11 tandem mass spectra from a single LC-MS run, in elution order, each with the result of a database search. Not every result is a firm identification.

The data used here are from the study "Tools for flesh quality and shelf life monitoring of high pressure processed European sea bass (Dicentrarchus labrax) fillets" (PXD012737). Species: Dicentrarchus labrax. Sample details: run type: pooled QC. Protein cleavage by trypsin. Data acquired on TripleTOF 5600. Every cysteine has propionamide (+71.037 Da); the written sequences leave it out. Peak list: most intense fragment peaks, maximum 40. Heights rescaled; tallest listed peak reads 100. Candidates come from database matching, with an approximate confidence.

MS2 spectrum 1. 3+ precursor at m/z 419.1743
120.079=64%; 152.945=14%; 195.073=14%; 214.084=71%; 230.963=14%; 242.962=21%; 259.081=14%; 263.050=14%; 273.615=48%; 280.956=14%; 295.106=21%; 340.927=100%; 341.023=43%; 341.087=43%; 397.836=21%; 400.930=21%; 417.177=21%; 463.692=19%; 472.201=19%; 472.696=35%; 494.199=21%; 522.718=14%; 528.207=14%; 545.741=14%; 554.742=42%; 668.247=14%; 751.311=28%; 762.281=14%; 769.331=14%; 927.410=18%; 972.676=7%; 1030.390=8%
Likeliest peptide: FM(ox)QASEDHM(ox)K (prob. 90%)
Precursor neutral mass: 1254.501 Da
Ion assignments:
120.079=64% <imm(F)>; 152.945=14% <unknown>; 195.073=14% <unknown>; 214.084=71% <unknown>; 230.963=14% <unknown>; 242.962=21% <unknown>; 259.081=14% <unknown>; 263.050=14% <unknown>; 273.615=48% <unknown>; 280.956=14% <unknown>; 295.106=21% <b_2>; 340.927=100% <unknown>; 341.023=43% <unknown>; 341.087=43% <unknown>; 397.836=21% <unknown>; 400.930=21% <unknown>; 417.177=21% <y_7^2>; 463.692=19% <unknown>; 472.201=19% <y_8-18^2>; 472.696=35% <y_8-17^2>; 494.199=21% <b_4>; 522.718=14% <unknown>; 528.207=14% <unknown>; 545.741=14% <unknown>; 554.742=42% <unknown>; 668.247=14% <unknown>; 751.311=28% <unknown>; 762.281=14% <unknown>; 769.331=14% <unknown>; 927.410=18% <unknown>; 972.676=7% <unknown>; 1030.390=8% <unknown>

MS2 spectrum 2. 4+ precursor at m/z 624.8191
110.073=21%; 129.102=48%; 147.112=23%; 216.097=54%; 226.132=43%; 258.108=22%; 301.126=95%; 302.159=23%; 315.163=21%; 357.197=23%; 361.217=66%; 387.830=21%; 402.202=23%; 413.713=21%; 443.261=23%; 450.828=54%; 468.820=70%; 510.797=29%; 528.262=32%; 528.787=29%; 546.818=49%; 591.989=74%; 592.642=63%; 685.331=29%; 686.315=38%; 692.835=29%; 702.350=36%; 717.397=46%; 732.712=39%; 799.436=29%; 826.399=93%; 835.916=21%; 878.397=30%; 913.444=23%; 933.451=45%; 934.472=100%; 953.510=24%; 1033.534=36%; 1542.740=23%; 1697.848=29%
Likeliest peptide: HYGGLTGLNKAETAEKHGEEQVK (prob. 90%)
Precursor neutral mass: 2495.247 Da
Ion assignments:
110.073=21% <imm(H)>; 129.102=48% <y_1-18>; 147.112=23% <y_1>; 216.097=54% <unknown>; 226.132=43% <unknown>; 258.108=22% <unknown>; 301.126=95% <b_2>; 302.159=23% <unknown>; 315.163=21% <unknown>; 357.197=23% <unknown>; 361.217=66% <unknown>; 387.830=21% <unknown>; 402.202=23% <unknown>; 413.713=21% <y_7^2>; 443.261=23% <unknown>; 450.828=54% <unknown>; 468.820=70% <unknown>; 510.797=29% <unknown>; 528.262=32% <b_5>; 528.787=29% <unknown>; 546.818=49% <unknown>; 591.989=74% <unknown>; 592.642=63% <unknown>; 685.331=29% <unknown>; 686.315=38% <b_7>; 692.835=29% <y_12^2>; 702.350=36% <unknown>; 717.397=46% <unknown>; 732.712=39% <y_21^3>; 799.436=29% <unknown>; 826.399=93% <y_7>; 835.916=21% <b_16^2>; 878.397=30% <unknown>; 913.444=23% <b_9>; 933.451=45% <unknown>; 934.472=100% <y_17^2>; 953.510=24% <unknown>; 1033.534=36% <unknown>; 1542.740=23% <b_15>; 1697.848=29% <y_15>

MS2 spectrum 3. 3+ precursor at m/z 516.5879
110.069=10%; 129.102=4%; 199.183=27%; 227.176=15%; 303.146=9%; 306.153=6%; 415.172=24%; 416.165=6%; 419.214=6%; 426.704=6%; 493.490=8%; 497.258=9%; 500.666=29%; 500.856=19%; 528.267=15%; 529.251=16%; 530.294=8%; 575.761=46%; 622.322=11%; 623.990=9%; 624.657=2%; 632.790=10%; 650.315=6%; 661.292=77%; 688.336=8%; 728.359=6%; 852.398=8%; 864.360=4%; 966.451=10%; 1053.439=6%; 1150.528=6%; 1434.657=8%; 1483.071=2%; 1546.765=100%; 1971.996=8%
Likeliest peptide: LLGNPSNDDMTSKR (prob. 90%)
Precursor neutral mass: 1546.742 Da
Ion assignments:
110.069=10% <unknown>; 129.102=4% <unknown>; 199.183=27% <a_2>; 227.176=15% <b_2>; 303.146=9% <unknown>; 306.153=6% <unknown>; 415.172=24% <unknown>; 416.165=6% <unknown>; 419.214=6% <unknown>; 426.704=6% <y_7^2>; 493.490=8% <unknown>; 497.258=9% <unknown>; 500.666=29% <unknown>; 500.856=19% <unknown>; 528.267=15% <unknown>; 529.251=16% <unknown>; 530.294=8% <unknown>; 575.761=46% <y_10^2>; 622.322=11% <unknown>; 623.990=9% <unknown>; 624.657=2% <unknown>; 632.790=10% <y_11^2>; 650.315=6% <unknown>; 661.292=77% <y_12^2>; 688.336=8% <unknown>; 728.359=6% <unknown>; 852.398=8% <y_7>; 864.360=4% <unknown>; 966.451=10% <y_8>; 1053.439=6% <unknown>; 1150.528=6% <y_10>; 1434.657=8% <y_13>; 1483.071=2% <unknown>; 1546.765=100% <unknown>; 1971.996=8% <unknown>

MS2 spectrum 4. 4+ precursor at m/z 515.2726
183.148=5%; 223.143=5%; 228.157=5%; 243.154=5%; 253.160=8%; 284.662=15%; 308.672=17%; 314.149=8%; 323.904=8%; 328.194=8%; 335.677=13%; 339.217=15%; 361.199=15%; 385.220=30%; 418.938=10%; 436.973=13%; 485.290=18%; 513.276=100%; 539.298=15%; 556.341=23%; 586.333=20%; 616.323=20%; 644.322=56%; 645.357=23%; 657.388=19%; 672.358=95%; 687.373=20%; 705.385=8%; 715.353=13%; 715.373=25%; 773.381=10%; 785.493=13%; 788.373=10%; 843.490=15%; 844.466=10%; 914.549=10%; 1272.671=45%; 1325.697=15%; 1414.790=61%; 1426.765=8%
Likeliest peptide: IRDQMAATEQEKTPLQAK (prob. 90%)
Precursor neutral mass: 2057.061 Da
Ion assignments:
183.148=5% <unknown>; 223.143=5% <unknown>; 228.157=5% <unknown>; 243.154=5% <unknown>; 253.160=8% <unknown>; 284.662=15% <unknown>; 308.672=17% <unknown>; 314.149=8% <b_5-17^2>; 323.904=8% <unknown>; 328.194=8% <y_3-18>; 335.677=13% <unknown>; 339.217=15% <unknown>; 361.199=15% <unknown>; 385.220=30% <b_3>; 418.938=10% <unknown>; 436.973=13% <unknown>; 485.290=18% <unknown>; 513.276=100% <b_4>; 539.298=15% <unknown>; 556.341=23% <y_5>; 586.333=20% <unknown>; 616.323=20% <a_5>; 644.322=56% <b_5>; 645.357=23% <unknown>; 657.388=19% <y_6>; 672.358=95% <y_12^2>; 687.373=20% <unknown>; 705.385=8% <unknown>; 715.353=13% <b_6>; 715.373=25% <unknown>; 773.381=10% <unknown>; 785.493=13% <y_7>; 788.373=10% <unknown>; 843.490=15% <unknown>; 844.466=10% <unknown>; 914.549=10% <unknown>; 1272.671=45% <y_11>; 1325.697=15% <y_12-18>; 1414.790=61% <unknown>; 1426.765=8% <unknown>

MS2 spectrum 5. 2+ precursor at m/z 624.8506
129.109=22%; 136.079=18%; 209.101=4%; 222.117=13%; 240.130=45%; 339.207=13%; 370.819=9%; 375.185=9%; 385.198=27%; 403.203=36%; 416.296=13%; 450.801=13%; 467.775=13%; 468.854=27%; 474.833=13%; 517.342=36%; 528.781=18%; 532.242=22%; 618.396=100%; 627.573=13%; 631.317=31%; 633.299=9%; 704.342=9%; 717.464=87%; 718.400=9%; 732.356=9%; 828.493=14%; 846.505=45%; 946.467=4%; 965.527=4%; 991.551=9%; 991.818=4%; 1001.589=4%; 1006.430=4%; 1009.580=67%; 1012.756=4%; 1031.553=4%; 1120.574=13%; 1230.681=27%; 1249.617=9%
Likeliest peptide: (pyro)-QKYEVTTLRK (prob. 99%)
Precursor neutral mass: 1247.687 Da
Ion assignments:
129.109=22% <unknown>; 136.079=18% <unknown>; 209.101=4% <unknown>; 222.117=13% <unknown>; 240.130=45% <b_2>; 339.207=13% <unknown>; 370.819=9% <unknown>; 375.185=9% <unknown>; 385.198=27% <unknown>; 403.203=36% <b_3>; 416.296=13% <y_3>; 450.801=13% <unknown>; 467.775=13% <unknown>; 468.854=27% <unknown>; 474.833=13% <unknown>; 517.342=36% <y_4>; 528.781=18% <unknown>; 532.242=22% <b_4>; 618.396=100% <y_5>; 627.573=13% <unknown>; 631.317=31% <b_5>; 633.299=9% <unknown>; 704.342=9% <unknown>; 717.464=87% <y_6>; 718.400=9% <unknown>; 732.356=9% <b_6>; 828.493=14% <y_7-18>; 846.505=45% <y_7>; 946.467=4% <unknown>; 965.527=4% <unknown>; 991.551=9% <y_8-18>; 991.818=4% <unknown>; 1001.589=4% <unknown>; 1006.430=4% <unknown>; 1009.580=67% <y_8>; 1012.756=4% <unknown>; 1031.553=4% <unknown>; 1120.574=13% <unknown>; 1230.681=27% <unknown>; 1249.617=9% <unknown>

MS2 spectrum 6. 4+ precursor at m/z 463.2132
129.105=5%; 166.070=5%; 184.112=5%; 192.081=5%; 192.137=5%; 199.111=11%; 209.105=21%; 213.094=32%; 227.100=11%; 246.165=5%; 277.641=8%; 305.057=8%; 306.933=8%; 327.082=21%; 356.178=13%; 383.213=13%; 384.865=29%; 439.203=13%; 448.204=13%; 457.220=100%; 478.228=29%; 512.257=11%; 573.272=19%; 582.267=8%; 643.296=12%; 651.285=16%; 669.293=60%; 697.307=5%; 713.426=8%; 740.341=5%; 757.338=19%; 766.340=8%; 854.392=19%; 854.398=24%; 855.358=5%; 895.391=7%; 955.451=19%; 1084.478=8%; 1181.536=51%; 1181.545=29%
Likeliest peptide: AHFTPDPETPNMEHAR (prob. 99%)
Precursor neutral mass: 1848.824 Da
Ion assignments:
129.105=5% <unknown>; 166.070=5% <unknown>; 184.112=5% <unknown>; 192.081=5% <unknown>; 192.137=5% <unknown>; 199.111=11% <unknown>; 209.105=21% <b_2>; 213.094=32% <unknown>; 227.100=11% <unknown>; 246.165=5% <unknown>; 277.641=8% <b_5^2>; 305.057=8% <unknown>; 306.933=8% <unknown>; 327.082=21% <unknown>; 356.178=13% <b_3>; 383.213=13% <y_3>; 384.865=29% <unknown>; 439.203=13% <b_4-18>; 448.204=13% <b_8^2>; 457.220=100% <b_4>; 478.228=29% <y_8^2>; 512.257=11% <y_4>; 573.272=19% <unknown>; 582.267=8% <y_10-18^2>; 643.296=12% <y_5>; 651.285=16% <b_6-18>; 669.293=60% <b_6>; 697.307=5% <y_12^2>; 713.426=8% <unknown>; 740.341=5% <unknown>; 757.338=19% <y_6>; 766.340=8% <b_7>; 854.392=19% <y_7>; 854.398=24% <unknown>; 855.358=5% <unknown>; 895.391=7% <b_8>; 955.451=19% <y_8>; 1084.478=8% <y_9>; 1181.536=51% <y_10>; 1181.545=29% <unknown>

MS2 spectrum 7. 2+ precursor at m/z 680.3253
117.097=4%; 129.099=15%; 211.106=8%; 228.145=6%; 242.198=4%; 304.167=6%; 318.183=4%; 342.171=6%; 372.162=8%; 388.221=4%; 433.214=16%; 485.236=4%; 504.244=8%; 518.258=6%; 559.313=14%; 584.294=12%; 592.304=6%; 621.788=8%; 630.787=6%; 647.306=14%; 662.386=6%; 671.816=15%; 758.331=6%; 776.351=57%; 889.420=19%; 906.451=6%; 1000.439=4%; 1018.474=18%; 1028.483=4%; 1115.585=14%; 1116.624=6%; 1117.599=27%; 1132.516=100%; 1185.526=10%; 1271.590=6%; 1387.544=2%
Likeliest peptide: not identified
Precursor neutral mass: 1358.636 Da

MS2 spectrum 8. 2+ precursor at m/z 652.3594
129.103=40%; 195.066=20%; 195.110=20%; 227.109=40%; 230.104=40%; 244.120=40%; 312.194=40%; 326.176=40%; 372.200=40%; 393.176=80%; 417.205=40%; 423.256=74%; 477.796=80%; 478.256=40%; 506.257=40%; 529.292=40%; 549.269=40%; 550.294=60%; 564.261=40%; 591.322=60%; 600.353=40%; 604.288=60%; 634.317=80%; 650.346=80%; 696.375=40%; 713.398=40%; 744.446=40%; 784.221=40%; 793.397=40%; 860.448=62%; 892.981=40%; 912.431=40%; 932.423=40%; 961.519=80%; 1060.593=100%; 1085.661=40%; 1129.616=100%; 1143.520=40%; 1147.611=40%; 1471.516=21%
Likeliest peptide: SRVTFQLPAER (prob. 95%)
Precursor neutral mass: 1302.704 Da
Ion assignments:
129.103=40% <unknown>; 195.066=20% <unknown>; 195.110=20% <unknown>; 227.109=40% <unknown>; 230.104=40% <unknown>; 244.120=40% <unknown>; 312.194=40% <unknown>; 326.176=40% <b_3-17>; 372.200=40% <unknown>; 393.176=80% <unknown>; 417.205=40% <unknown>; 423.256=74% <unknown>; 477.796=80% <unknown>; 478.256=40% <unknown>; 506.257=40% <unknown>; 529.292=40% <unknown>; 549.269=40% <unknown>; 550.294=60% <unknown>; 564.261=40% <unknown>; 591.322=60% <b_5>; 600.353=40% <unknown>; 604.288=60% <unknown>; 634.317=80% <unknown>; 650.346=80% <unknown>; 696.375=40% <y_6-17>; 713.398=40% <y_6>; 744.446=40% <unknown>; 784.221=40% <unknown>; 793.397=40% <unknown>; 860.448=62% <y_7>; 892.981=40% <unknown>; 912.431=40% <unknown>; 932.423=40% <unknown>; 961.519=80% <y_8>; 1060.593=100% <y_9>; 1085.661=40% <unknown>; 1129.616=100% <b_10>; 1143.520=40% <unknown>; 1147.611=40% <unknown>; 1471.516=21% <unknown>

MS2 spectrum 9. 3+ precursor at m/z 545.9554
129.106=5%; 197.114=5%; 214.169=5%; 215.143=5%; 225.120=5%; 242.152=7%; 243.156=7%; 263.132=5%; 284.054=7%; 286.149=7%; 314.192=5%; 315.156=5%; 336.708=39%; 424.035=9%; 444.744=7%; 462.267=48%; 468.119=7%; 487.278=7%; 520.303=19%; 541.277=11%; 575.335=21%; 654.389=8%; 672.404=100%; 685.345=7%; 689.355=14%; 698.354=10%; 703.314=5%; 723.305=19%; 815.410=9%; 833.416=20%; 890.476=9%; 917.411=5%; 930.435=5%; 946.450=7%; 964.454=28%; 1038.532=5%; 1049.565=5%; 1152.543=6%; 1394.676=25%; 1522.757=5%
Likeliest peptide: LQGGKDFSMPLTVSR (prob. 90%)
Precursor neutral mass: 1634.844 Da
Ion assignments:
129.106=5% <unknown>; 197.114=5% <unknown>; 214.169=5% <unknown>; 215.143=5% <unknown>; 225.120=5% <b_2-17>; 242.152=7% <b_2>; 243.156=7% <unknown>; 263.132=5% <unknown>; 284.054=7% <unknown>; 286.149=7% <unknown>; 314.192=5% <unknown>; 315.156=5% <unknown>; 336.708=39% <y_6^2>; 424.035=9% <unknown>; 444.744=7% <unknown>; 462.267=48% <y_4>; 468.119=7% <unknown>; 487.278=7% <unknown>; 520.303=19% <unknown>; 541.277=11% <unknown>; 575.335=21% <unknown>; 654.389=8% <y_6-18>; 672.404=100% <y_6>; 685.345=7% <unknown>; 689.355=14% <unknown>; 698.354=10% <unknown>; 703.314=5% <unknown>; 723.305=19% <unknown>; 815.410=9% <b_8-18>; 833.416=20% <b_8>; 890.476=9% <y_8>; 917.411=5% <unknown>; 930.435=5% <unknown>; 946.450=7% <b_9-18>; 964.454=28% <b_9>; 1038.532=5% <unknown>; 1049.565=5% <unknown>; 1152.543=6% <unknown>; 1394.676=25% <unknown>; 1522.757=5% <y_14>

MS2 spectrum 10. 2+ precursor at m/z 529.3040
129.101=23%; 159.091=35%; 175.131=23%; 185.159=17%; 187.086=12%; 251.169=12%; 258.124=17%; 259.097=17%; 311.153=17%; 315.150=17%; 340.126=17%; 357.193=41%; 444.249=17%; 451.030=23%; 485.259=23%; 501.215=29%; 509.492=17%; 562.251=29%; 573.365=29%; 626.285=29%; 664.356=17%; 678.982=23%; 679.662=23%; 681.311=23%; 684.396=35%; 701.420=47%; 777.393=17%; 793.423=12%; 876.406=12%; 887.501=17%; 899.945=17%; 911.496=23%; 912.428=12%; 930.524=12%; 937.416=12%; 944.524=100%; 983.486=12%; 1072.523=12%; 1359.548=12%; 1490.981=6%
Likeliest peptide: LGWQEIIAK (prob. 70%)
Precursor neutral mass: 1056.593 Da
Ion assignments:
129.101=23% <y_1-18>; 159.091=35% <imm(W)>; 175.131=23% <unknown>; 185.159=17% <unknown>; 187.086=12% <unknown>; 251.169=12% <unknown>; 258.124=17% <unknown>; 259.097=17% <unknown>; 311.153=17% <unknown>; 315.150=17% <unknown>; 340.126=17% <unknown>; 357.193=41% <b_3>; 444.249=17% <y_7^2>; 451.030=23% <unknown>; 485.259=23% <b_4>; 501.215=29% <unknown>; 509.492=17% <unknown>; 562.251=29% <unknown>; 573.365=29% <y_5>; 626.285=29% <unknown>; 664.356=17% <unknown>; 678.982=23% <unknown>; 679.662=23% <unknown>; 681.311=23% <unknown>; 684.396=35% <y_6-17>; 701.420=47% <y_6>; 777.393=17% <unknown>; 793.423=12% <unknown>; 876.406=12% <unknown>; 887.501=17% <y_7>; 899.945=17% <unknown>; 911.496=23% <b_8>; 912.428=12% <unknown>; 930.524=12% <unknown>; 937.416=12% <unknown>; 944.524=100% <y_8>; 983.486=12% <unknown>; 1072.523=12% <unknown>; 1359.548=12% <unknown>; 1490.981=6% <unknown>

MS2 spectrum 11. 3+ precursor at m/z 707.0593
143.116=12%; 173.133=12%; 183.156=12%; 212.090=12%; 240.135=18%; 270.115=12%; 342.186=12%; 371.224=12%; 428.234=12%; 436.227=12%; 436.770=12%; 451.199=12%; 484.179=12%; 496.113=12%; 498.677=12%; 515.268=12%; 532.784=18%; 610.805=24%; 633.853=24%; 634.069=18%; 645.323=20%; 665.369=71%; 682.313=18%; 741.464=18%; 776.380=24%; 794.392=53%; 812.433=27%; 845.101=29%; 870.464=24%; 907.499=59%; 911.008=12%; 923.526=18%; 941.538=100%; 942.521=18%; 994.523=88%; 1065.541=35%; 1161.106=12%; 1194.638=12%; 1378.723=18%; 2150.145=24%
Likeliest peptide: GIEKLSIEALASLEGEFKGK (prob. 90%)
Precursor neutral mass: 2118.156 Da
Ion assignments:
143.116=12% <a_2>; 173.133=12% <unknown>; 183.156=12% <unknown>; 212.090=12% <unknown>; 240.135=18% <unknown>; 270.115=12% <unknown>; 342.186=12% <unknown>; 371.224=12% <b_7^2>; 428.234=12% <unknown>; 436.227=12% <unknown>; 436.770=12% <unknown>; 451.199=12% <unknown>; 484.179=12% <unknown>; 496.113=12% <unknown>; 498.677=12% <unknown>; 515.268=12% <unknown>; 532.784=18% <unknown>; 610.805=24% <unknown>; 633.853=24% <unknown>; 634.069=18% <unknown>; 645.323=20% <unknown>; 665.369=71% <y_6>; 682.313=18% <unknown>; 741.464=18% <b_7>; 776.380=24% <y_7-18>; 794.392=53% <y_7>; 812.433=27% <b_16-17^2>; 845.101=29% <unknown>; 870.464=24% <unknown>; 907.499=59% <y_8>; 911.008=12% <unknown>; 923.526=18% <b_9-18>; 941.538=100% <b_9>; 942.521=18% <unknown>; 994.523=88% <y_9>; 1065.541=35% <y_10>; 1161.106=12% <unknown>; 1194.638=12% <unknown>; 1378.723=18% <y_13>; 2150.145=24% <unknown>